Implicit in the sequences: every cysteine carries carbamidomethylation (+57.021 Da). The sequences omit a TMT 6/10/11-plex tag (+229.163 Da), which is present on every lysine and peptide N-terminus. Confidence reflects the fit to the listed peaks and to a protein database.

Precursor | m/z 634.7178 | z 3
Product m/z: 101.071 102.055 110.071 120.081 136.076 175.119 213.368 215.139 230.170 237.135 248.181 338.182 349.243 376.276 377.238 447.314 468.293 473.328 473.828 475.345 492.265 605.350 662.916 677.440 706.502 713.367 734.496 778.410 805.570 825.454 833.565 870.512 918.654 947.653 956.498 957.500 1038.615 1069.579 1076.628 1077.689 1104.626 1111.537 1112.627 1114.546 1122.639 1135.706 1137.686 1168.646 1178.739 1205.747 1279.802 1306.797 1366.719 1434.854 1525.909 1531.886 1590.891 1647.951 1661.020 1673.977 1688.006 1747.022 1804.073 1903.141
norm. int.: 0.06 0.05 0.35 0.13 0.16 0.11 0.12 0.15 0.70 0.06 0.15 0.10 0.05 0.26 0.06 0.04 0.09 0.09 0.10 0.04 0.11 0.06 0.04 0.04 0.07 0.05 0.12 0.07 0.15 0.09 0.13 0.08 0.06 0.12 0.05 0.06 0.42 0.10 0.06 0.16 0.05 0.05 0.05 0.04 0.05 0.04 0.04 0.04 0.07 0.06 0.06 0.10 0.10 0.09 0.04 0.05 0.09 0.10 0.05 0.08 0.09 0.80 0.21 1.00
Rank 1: FKVLMTQQPRPV
Reliability: firm, 99%
Modified residues: only the fixed ones | Calculated mass: 1901.1327 Da | Precursor mass error: -0.6 ppm | Intensity explained: 32% | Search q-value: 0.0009 | Observed mass: 1901.132 Da | Cleavage: one end was not made by the enzyme | Order taken from the database: P9-R10, P11-V12
Peak annotations: 101.071 (immonium Q); 120.081 (immonium F); 215.139 (y_2); 230.170 (intact tag); 349.243 (a_1); 377.238 (b_1); 468.293 (y_4); 473.828 (b_4 2+); 706.502 (a_2); 734.496 (b_2); 805.570 (a_3); 825.454 (y_7); 833.565 (b_3); 956.498 (y_8); 1069.579 (y_9); 1077.689 (b_5); 1168.646 (y_10); 1178.739 (b_6); 1306.797 (b_7); 1434.854 (b_8); 1525.909 (y_11); 1688.006 (b_10)

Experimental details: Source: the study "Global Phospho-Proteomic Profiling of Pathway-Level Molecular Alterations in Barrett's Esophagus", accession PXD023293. Sample species: Homo sapiens. The proteins underwent trypsin digestion. The instrument used was Q Exactive HF-X. Where isotope peaks gave a fragment's charge, it was converted to its singly charged m/z.